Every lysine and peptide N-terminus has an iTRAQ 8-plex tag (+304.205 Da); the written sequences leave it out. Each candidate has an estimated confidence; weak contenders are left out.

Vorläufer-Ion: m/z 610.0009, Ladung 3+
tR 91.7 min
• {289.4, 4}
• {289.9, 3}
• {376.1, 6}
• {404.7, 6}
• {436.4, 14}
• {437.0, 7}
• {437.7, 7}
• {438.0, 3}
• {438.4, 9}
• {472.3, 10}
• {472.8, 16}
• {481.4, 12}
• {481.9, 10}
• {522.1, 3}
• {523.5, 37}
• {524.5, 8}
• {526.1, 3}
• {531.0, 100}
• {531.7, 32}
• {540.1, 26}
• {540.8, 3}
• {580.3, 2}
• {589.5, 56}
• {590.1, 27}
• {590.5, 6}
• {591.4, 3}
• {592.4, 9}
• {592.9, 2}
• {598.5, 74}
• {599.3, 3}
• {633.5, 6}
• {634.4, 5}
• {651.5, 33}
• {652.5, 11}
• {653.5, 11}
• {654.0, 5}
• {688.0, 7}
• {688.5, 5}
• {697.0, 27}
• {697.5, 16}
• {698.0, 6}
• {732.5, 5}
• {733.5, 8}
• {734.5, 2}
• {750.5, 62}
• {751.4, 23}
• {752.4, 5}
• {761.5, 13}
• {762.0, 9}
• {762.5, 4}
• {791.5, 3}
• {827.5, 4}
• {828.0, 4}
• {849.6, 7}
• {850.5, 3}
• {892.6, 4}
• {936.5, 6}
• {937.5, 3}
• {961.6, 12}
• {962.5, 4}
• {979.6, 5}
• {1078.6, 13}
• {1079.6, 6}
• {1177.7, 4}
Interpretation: VTQGTTSVVQSFNR (confidence 99%)
Modifications: only the fixed ones
Chemical formula: C71[13C]7H130N23[15N]O26
Mass error: +0.8 ppm
Explained intensity: 70%
Bonds covered: 9 of 13
Neutral mass: 1826.981 Da
What each peak is:
• {289.4, 4} y(2)
• {289.9, 3} n/a
• {376.1, 6} n/a
• {404.7, 6} n/a
• {436.4, 14} y(3)
• {437.0, 7} n/a
• {437.7, 7} n/a
• {438.0, 3} n/a
• {438.4, 9} n/a
• {472.3, 10} n/a
• {472.8, 16} n/a
• {481.4, 12} b(7)-H2O²⁺
• {481.9, 10} n/a
• {522.1, 3} n/a
• {523.5, 37} y(4)
• {524.5, 8} y(4) 13C
• {526.1, 3} n/a
• {531.0, 100} b(8)-H2O²⁺
• {531.7, 32} n/a
• {540.1, 26} b(8)²⁺
• {540.8, 3} n/a
• {580.3, 2} n/a
• {589.5, 56} b(9)²⁺
• {590.1, 27} n/a
• {590.5, 6} n/a
• {591.4, 3} n/a
• {592.4, 9} n/a
• {592.9, 2} n/a
• {598.5, 74} y(11)²⁺
• {599.3, 3} n/a
• {633.5, 6} n/a
• {634.4, 5} n/a
• {651.5, 33} y(5)
• {652.5, 11} y(5) 13C
• {653.5, 11} b(10)²⁺ or y(12)-H2O²⁺
• {654.0, 5} n/a
• {688.0, 7} n/a
• {688.5, 5} n/a
• {697.0, 27} b(11)²⁺
• {697.5, 16} n/a
• {698.0, 6} n/a
• {732.5, 5} y(6)-H2O
• {733.5, 8} y(6)-NH3
• {734.5, 2} y(6)-NH3 13C
• {750.5, 62} y(6)
• {751.4, 23} y(6) 13C
• {752.4, 5} n/a
• {761.5, 13} b(12)-H2O²⁺
• {762.0, 9} n/a
• {762.5, 4} n/a
• {791.5, 3} b(5)
• {827.5, 4} n/a
• {828.0, 4} n/a
• {849.6, 7} y(7)
• {850.5, 3} y(7) 13C
• {892.6, 4} b(6)
• {936.5, 6} y(8)
• {937.5, 3} y(8) 13C
• {961.6, 12} b(7)-H2O
• {962.5, 4} b(7)-H2O 13C
• {979.6, 5} b(7)
• {1078.6, 13} b(8)
• {1079.6, 6} b(8) 13C
• {1177.7, 4} n/a

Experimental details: The biological material was derived from Mus musculus. Experimental condition: strain: Ht22; material: cells; extract: PI3K p85 immunoprecipitate; mixed channels: astrocyte conditioned media x3, cell-free media x3, blocking-peptide negative control. Protein cleavage by trypsin. Instrument and fragmentation method: Orbitrap Fusion, CID. The fragment scans are low resolution (about ±0.5 m/z).